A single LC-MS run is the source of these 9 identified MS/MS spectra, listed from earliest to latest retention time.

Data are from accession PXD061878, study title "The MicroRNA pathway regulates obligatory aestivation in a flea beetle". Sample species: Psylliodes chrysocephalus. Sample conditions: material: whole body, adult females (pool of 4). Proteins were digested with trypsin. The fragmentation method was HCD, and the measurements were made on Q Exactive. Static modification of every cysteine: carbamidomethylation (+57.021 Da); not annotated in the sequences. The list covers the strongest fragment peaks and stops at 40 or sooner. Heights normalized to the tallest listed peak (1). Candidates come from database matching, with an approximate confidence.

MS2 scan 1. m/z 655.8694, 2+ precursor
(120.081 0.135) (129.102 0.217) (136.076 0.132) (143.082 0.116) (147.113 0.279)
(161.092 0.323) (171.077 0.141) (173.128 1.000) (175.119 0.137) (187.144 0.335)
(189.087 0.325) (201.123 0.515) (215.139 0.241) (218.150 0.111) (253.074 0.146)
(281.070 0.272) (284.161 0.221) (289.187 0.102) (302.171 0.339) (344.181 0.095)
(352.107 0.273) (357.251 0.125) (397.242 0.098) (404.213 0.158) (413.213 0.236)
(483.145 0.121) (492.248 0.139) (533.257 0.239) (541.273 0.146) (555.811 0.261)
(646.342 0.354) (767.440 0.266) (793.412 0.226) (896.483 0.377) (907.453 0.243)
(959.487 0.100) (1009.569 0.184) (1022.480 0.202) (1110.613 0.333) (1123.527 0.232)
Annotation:
147.113  y(1) +K
413.213  y(3) +HE
541.273  y(4) +Q
767.440  y(6) +LI
896.483  y(7) +E
1009.569  y(8) +L
1110.613  y(9) +T
555.811  y(9)++
201.123  b(2) +SI
302.171  b(3) +T
129.102  y(1)-H2O
284.161  b(3)-H2O
397.242  b(4)-H2O
173.128  a(2)
187.144  int IT-CO
215.139  int IT
344.181  int TLE
Proposed sequence: SITLELIQHEK
Confidence: almost certain
Bond coverage: 7 of 10
Measured neutral mass: 1309.724 Da
Probable second peptide in the scan: TSTDNFLEDAAK [z=2] - b(2) 189.087, y(2) 218.150, y(3) 289.187, y(4) 404.213, y(5) 533.257, y(6) 646.342, y(7) 793.412, y(8) 907.453, y(9) 1022.480, y(10) 1123.527

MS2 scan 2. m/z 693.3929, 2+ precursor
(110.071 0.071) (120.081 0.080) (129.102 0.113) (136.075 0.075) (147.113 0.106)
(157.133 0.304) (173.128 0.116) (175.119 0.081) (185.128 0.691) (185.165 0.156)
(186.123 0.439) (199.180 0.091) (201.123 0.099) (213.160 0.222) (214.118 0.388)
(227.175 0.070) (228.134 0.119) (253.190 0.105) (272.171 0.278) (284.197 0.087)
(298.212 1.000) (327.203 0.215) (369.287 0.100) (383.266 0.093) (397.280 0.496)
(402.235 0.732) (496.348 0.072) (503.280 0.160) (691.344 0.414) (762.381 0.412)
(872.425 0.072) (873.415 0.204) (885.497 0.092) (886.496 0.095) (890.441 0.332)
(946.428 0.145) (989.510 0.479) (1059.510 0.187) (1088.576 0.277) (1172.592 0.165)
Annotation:
147.113  y(1) +K
402.235  y(4) +PSA
503.280  y(5) +T
691.344  y(7) +GM
762.381  y(8) +A
890.441  y(9) +Q
989.510  y(10) +V
1088.576  y(11) +V
185.128  b(2) +AI
298.212  b(3) +I
397.280  b(4) +V
496.348  b(5) +V
129.102  y(1)-H2O
201.123  y(2)-NH3
872.425  y(9)-H2O
873.415  y(9)-NH3
157.133  a(2)
369.287  a(4)
185.165  int IV-CO
199.180  int II-CO
213.160  int IV
227.175  int II
228.134  int VQ
327.203  int VVQ
Proposed sequence: AIIVVQAGMTPSAK
Confidence: almost certain
Bond coverage: 9 of 13
Measured neutral mass: 1384.771 Da

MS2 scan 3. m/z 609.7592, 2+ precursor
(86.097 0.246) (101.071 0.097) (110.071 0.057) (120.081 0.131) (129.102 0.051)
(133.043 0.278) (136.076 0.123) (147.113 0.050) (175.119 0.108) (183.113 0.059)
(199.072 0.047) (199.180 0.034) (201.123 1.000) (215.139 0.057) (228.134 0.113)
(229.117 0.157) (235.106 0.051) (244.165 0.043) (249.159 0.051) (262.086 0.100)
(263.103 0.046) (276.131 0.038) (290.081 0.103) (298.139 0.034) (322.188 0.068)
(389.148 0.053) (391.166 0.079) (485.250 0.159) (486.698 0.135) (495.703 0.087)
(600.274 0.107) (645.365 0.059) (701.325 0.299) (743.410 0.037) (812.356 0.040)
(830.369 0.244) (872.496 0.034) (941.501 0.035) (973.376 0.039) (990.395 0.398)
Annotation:
175.119  y(1) +R
322.188  y(2) +F
485.250  y(3) +Y
600.274  y(4) +D
701.325  y(5) +T
830.369  y(6) +E
990.395  y(7) +C
495.703  y(7)++
229.117  b(2) +DI
389.148  b(3) +C
812.356  y(6)-H2O
973.376  y(7)-NH3
486.698  y(7)-H2O++
201.123  a(2)
262.086  int CE-CO
290.081  int CE
86.097  imm(L/I)
120.081  imm(F)
133.043  imm(C(cam))
136.076  imm(Y)
Proposed sequence: DICETDYFR
Confidence: almost certain
Bond coverage: 7 of 8
Measured neutral mass: 1217.504 Da

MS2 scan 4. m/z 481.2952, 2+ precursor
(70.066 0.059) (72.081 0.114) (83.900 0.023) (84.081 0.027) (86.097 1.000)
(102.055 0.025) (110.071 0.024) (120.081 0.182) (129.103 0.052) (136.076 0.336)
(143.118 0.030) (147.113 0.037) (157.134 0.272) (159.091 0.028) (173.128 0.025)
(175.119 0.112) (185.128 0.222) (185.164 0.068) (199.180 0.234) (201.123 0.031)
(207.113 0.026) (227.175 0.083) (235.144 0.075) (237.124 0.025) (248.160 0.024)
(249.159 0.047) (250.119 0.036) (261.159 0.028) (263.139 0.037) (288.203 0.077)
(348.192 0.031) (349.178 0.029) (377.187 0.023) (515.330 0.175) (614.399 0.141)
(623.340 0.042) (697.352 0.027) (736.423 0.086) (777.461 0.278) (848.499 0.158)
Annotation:
175.119  y(1) +R
288.203  y(2) +L
515.330  y(4) +NL
614.399  y(5) +V
777.461  y(6) +Y
848.499  y(7) +A
185.128  b(2) +IA
348.192  b(3) +Y
157.134  a(2)
199.180  int LL-CO
227.175  int LL
235.144  int YV-CO
263.139  int YV
72.081  imm(V)
86.097  imm(L/I)
136.076  imm(Y)
Proposed sequence: IAYVNLLR
Confidence: almost certain
Bond coverage: 6 of 7
Measured neutral mass: 960.576 Da

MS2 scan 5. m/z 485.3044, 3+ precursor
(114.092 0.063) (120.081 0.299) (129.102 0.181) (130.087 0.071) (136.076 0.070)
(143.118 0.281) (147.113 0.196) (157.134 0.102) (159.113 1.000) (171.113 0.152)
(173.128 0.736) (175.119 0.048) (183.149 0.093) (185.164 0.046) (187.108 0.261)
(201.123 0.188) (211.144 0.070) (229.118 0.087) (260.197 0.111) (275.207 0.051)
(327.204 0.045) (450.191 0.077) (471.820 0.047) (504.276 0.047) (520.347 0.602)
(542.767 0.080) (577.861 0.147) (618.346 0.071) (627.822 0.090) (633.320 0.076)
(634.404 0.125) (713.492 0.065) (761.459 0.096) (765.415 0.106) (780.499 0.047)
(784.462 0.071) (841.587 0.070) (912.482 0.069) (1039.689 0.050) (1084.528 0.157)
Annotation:
147.113  y(1) +K
260.197  y(2) +I
713.492  y(6)
841.587  y(7) +K
471.820  y(8)++ +T
1039.689  y(9) +P
520.347  y(9)++
577.861  y(10)++ +D
634.404  y(11)++ +I
187.108  b(2) +SV
129.102  y(1)-H2O
130.087  y(1)-NH3
159.113  a(2)
201.123  int ID-CO
229.118  int ID
327.204  int PTK
Proposed sequence: SVIDPTKLNIIIK
Confidence: almost certain
Bond coverage: 8 of 12
Measured neutral mass: 1452.891 Da

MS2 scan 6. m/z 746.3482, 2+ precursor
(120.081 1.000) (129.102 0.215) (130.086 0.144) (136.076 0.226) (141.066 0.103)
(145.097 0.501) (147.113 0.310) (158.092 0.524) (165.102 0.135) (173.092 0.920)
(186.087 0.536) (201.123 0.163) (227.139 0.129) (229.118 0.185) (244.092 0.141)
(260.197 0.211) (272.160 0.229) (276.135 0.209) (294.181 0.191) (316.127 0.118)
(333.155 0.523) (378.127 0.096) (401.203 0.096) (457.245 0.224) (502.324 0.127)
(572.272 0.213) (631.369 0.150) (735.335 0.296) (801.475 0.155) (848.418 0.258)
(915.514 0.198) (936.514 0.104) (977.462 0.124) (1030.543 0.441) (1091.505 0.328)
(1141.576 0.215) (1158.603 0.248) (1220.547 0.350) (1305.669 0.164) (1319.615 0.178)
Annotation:
147.113  y(1) +K
294.181  y(2) +F
457.245  y(3) +Y
572.272  y(4) +D
735.335  y(5) +Y
848.418  y(6) +L
977.462  y(7) +E
1091.505  y(8) +N
1220.547  y(9) +E
1319.615  y(10) +V
173.092  b(2) +TA
272.160  b(3) +V
401.203  b(4) +E
129.102  y(1)-H2O
130.086  y(1)-NH3
145.097  a(2)
201.123  int VE-CO
229.118  int VE
244.092  int EN
120.081  imm(F)
136.076  imm(Y)
Proposed sequence: TAVENELYDYFK
Confidence: highly likely
Bond coverage: 10 of 11
Measured neutral mass: 1490.682 Da
Probable second peptide in the scan: NAFQDNGLEEILK [z=2] - b(2) 186.087, y(2) 260.197, b(3) 333.155, y(4) 502.324, y(5) 631.369, y(7) 801.475, y(8) 915.514, y(9) 1030.543, y(10) 1158.603, y(11) 1305.669

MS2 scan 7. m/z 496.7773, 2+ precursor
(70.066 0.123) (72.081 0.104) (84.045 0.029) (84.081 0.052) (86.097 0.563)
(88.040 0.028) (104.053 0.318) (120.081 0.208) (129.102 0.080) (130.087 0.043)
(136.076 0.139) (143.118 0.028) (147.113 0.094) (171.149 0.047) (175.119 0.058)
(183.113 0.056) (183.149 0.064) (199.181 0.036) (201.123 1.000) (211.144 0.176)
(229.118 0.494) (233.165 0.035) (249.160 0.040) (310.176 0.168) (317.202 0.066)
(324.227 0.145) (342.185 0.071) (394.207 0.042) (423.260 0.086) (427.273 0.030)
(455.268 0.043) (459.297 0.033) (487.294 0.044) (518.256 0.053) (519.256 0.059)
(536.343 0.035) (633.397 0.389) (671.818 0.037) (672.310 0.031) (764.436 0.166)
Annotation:
147.113  y(1) +K
310.176  y(2) +Y
423.260  y(3) +I
536.343  y(4) +L
633.397  y(5) +P
317.202  y(5)++
764.436  y(6) +M
229.118  b(2) +DL
129.102  y(1)-H2O
130.087  y(1)-NH3
88.040  a(1)
201.123  a(2)
183.149  int PL-CO
211.144  int PL
324.227  int PLI
342.185  int LMP
455.268  int LMPL
487.294  int PLIY
70.066  imm(P)
84.081  imm(K-NH3)
86.097  imm(L/I)
104.053  imm(M)
136.076  imm(Y)
Proposed sequence: DLMPLIYK
Confidence: almost certain
Bond coverage: 6 of 7
Measured neutral mass: 991.540 Da

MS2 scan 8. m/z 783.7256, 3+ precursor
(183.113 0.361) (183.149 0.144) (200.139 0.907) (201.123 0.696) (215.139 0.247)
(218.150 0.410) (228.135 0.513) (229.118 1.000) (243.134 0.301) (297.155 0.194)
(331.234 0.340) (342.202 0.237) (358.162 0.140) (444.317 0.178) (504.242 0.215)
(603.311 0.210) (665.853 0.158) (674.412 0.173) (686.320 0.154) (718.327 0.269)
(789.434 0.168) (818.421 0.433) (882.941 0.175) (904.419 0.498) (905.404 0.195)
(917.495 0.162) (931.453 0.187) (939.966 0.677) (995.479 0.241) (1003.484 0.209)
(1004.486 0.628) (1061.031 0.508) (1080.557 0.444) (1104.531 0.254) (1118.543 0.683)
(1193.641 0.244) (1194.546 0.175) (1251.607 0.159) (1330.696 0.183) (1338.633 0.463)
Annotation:
218.150  y(2) +AK
331.234  y(3) +L
444.317  y(4) +I
674.412  y(6) +TE
789.434  y(7) +D
917.495  y(8) +Q
1080.557  y(9) +Y
1193.641  y(10) +L
1330.696  y(11) +H
665.853  y(11)++
818.421  y(14)++ +GTF
882.941  y(15)++ +E
939.966  y(16)++ +N
1004.486  y(17)++ +E
1061.031  y(18)++ +L
1118.543  y(19)++ +D
229.118  b(2) +ID
342.202  b(3) +L
200.139  y(2)-H2O
931.453  y(16)-NH3++
995.479  y(17)-H2O++
1251.607  b(11)-H2O
201.123  a(2)
215.139  int LE-CO
243.134  int LE
358.162  int DLE
Proposed sequence: IDLENEGTFHLYQDTEILAK
Confidence: almost certain
Bond coverage: 15 of 19
Measured neutral mass: 2348.155 Da
Probable second peptide in the scan: NISFTVWDVGGQDK [z=2] - b(2) 228.135, y(5) 504.242, y(6) 603.311, y(8) 904.419, y(9) 1003.484, y(10) 1104.531, y(12) 1338.633

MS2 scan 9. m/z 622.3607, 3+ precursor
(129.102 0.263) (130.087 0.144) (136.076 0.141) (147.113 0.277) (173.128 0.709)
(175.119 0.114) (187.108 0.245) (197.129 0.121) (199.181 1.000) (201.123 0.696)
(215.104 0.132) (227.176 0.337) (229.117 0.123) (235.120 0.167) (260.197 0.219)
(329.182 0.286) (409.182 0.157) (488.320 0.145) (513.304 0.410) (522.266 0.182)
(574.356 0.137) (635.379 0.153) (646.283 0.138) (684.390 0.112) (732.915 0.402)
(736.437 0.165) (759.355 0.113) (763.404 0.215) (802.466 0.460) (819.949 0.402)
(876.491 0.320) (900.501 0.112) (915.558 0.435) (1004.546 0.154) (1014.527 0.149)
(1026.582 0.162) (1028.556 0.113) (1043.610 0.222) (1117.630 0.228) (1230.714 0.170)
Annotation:
147.113  y(1) +K
260.197  y(2) +L
763.404  y(6)
876.491  y(7) +L
1004.546  y(8) +Q
1117.630  y(9) +L
1230.714  y(10) +L
684.390  y(11)++ +H
732.915  y(12)++ +P
819.949  y(14)++ +SS
227.176  b(2) +LL
129.102  y(1)-H2O
130.087  y(1)-NH3
199.181  a(2)
409.182  int SSPH
Proposed sequence: LLSSPHLLQLTECLLK
Confidence: highly likely
Bond coverage: 10 of 15
Measured neutral mass: 1864.060 Da